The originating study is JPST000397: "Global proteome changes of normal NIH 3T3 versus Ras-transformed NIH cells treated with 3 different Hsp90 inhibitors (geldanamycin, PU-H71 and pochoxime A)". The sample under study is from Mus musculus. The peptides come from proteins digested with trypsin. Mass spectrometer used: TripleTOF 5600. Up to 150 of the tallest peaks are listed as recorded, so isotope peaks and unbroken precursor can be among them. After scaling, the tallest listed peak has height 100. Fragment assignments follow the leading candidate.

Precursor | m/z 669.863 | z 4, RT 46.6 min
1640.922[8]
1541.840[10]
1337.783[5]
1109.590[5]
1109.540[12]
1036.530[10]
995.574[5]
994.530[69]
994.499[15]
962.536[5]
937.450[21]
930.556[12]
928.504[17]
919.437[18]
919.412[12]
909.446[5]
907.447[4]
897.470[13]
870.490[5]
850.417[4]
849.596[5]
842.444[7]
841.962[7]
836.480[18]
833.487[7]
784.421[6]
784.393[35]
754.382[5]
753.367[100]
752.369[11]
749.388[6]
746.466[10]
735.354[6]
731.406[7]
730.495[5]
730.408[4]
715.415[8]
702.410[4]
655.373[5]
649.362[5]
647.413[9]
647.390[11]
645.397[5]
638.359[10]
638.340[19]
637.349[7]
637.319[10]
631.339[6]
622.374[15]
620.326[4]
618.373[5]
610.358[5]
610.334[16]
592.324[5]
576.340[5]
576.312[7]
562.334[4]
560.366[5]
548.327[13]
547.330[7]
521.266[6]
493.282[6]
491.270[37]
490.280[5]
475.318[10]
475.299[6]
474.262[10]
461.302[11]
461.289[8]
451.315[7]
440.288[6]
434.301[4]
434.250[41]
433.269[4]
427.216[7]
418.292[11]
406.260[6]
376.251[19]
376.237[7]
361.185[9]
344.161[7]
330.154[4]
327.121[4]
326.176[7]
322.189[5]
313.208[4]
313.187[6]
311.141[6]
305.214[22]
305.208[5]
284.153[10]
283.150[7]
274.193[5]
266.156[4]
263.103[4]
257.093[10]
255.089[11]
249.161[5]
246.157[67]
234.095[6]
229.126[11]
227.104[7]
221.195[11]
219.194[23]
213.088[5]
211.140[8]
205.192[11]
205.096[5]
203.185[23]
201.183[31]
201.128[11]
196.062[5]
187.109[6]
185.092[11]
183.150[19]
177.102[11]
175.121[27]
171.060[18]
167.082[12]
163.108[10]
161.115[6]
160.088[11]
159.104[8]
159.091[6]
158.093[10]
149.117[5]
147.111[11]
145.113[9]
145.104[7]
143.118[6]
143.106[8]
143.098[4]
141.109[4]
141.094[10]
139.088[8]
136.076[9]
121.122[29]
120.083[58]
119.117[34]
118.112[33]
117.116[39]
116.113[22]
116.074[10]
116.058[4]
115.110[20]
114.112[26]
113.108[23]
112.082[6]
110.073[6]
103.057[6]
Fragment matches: 113.108 is tag reporter, 114.112 is tag reporter, 115.110 is tag reporter, 116.113 is tag reporter, 117.116 is tag reporter, 118.112 is tag reporter, 119.117 is tag reporter, 121.122 is tag reporter, 136.076 is imm. Y, 158.093 is y1-NH3, 175.121 is y1, 177.102 is int. GF-CO, 185.092 is int. PS, 205.096 is int. GF, 211.140 is int. PL, 213.088 is int. DP, 229.126 is y2-NH3, 246.157 is y2, 305.208 is whole tag, 344.161 is y3-NH3, 361.185 is y3, 406.260 is a1, 434.250 is b1, 474.262 is y4, 491.270 is b2, 548.327 is int. K[iTRAQ8plex]D, 610.334 is a3, 620.326 is b3-H2O, 637.319 is y5, 638.340 is b3, 735.354 is b4-H2O, 746.466 is int. VVK[iTRAQ8plex]D, 753.367 is b4, 784.393 is y6, 841.962 is b10^2, 850.417 is b5, 870.490 is y12^2, 897.470 is y7, 919.437 is b6-H2O, 937.450 is b6, 962.536 is y14^2, 994.530 is y8, 1036.530 is b7, 1109.540 is y9, 1541.840 is y10, 1640.922 is y11
Candidate: [iTRAQ8plex]-EGFDPSVVK[iTRAQ8plex]DPLFYLDAR
Assignment confidence: firm
Elemental formula: C110[13C]14H190N28[15N]2O35
Calculated mass: 2675.4420 Da
Bond coverage: 17 of 17
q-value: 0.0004
Protein: Long-chain fatty acid transport protein 4 (Slc27a4, Q91VE0)
Position in protein: 604-621
Neutral mass: 2675.423 Da
Residues the ladder does not order: none